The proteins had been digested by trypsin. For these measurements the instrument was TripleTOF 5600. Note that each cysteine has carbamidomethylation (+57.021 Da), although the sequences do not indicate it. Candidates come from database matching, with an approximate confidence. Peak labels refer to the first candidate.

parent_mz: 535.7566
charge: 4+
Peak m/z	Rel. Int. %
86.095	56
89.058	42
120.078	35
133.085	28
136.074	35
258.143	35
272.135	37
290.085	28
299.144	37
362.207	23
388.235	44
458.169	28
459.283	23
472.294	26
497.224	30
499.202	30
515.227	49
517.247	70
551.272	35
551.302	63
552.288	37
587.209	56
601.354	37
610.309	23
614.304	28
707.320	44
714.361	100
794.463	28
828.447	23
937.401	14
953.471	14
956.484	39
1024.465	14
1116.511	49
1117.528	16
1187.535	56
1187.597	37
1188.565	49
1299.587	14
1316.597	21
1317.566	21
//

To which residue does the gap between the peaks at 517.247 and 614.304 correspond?
The two peaks differ by 97.057; this matches proline (P), residue mass 97.053.

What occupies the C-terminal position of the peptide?
Arginine, R.

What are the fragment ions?
86.095 (immonium L/I) | 136.074 (immonium Y) | 272.135 (y(2)-NH3) | 388.235 (y(3)) | 458.169 (PEAC internal) | 517.247 (b(5)) | 551.302 (y(4)) | 614.304 (b(6)) | 707.320 (y(11)++) | 714.361 (y(5)) | 953.471 (b(9)) | 956.484 (y(7)) | 1116.511 (y(8)) | 1187.535 (y(9)) | 1299.587 (y(10)-NH3) | 1316.597 (y(10))

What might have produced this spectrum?
IVSGCPLPEACELYYVNR
Confidence in the match: 0.99
Other contenders: n/a

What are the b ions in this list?
b5, b6 and b9.

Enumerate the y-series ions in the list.
y3, y4, y5, y7, y8, y9, y10 and y11.

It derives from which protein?
RNA cytidine acetyltransferase (NAT10, Q9H0A0), residues 495 to 512.